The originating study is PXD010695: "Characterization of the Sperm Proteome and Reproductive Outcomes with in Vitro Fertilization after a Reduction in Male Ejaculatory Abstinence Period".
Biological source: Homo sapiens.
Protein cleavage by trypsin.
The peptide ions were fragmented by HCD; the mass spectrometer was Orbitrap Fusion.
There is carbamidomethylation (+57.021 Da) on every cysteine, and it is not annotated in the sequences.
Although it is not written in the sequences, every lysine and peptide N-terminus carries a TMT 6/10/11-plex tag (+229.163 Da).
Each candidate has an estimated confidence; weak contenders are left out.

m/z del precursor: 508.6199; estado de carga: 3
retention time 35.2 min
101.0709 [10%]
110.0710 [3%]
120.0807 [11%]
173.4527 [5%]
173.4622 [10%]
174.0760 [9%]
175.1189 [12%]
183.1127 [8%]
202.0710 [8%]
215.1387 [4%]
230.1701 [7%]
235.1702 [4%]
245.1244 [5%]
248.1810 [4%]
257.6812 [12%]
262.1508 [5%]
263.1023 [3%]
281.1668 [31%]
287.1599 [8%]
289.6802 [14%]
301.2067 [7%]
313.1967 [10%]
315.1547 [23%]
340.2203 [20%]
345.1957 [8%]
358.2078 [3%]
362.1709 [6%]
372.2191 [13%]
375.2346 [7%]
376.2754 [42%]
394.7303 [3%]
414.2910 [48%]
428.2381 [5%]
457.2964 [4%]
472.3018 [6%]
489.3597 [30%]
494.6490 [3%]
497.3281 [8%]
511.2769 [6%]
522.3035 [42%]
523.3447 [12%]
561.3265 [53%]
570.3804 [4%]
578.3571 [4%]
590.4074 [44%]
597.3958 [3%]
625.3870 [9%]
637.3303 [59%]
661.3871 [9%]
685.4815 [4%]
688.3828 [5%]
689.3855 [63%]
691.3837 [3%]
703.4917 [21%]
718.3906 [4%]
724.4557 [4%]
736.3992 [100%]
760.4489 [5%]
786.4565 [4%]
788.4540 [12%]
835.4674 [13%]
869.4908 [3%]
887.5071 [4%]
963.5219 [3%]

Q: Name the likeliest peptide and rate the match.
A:
1. ALM(+15.99)QVVDFLSR - firm

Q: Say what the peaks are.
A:
  175.1189 y1 +R
  262.1508 y2 +S
  375.2346 y3 +L
  522.3035 y4 +F
  637.3303 y5 +D
  736.3992 y6 +V
  835.4674 y7 +V
  963.5219 y8 +Q
  301.2067 b1 +A
  414.2910 b2 +L
  561.3265 b3 +M(+15.99)
  689.3855 b4 +Q
  788.4540 b5 +V
  245.1244 y2-NH3
  358.2078 y3-NH3
  718.3906 y6-H2O
  497.3281 b3-CH4SO
  625.3870 b4-CH4SO
  724.4557 b5-CH4SO
  661.3871 a4
  263.1023 int(DF)
  362.1709 int(VDF)
  101.0709 Q immonium
  120.0807 F immonium
  230.1701 cleaved tag

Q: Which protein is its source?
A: NIF3-like protein 1 (NIF3L1, Q9GZT8), residues 217 to 227.

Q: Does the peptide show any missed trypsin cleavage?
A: No, none.

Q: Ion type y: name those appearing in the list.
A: y1, y2, y3, y4, y5, y6, y7 and y8.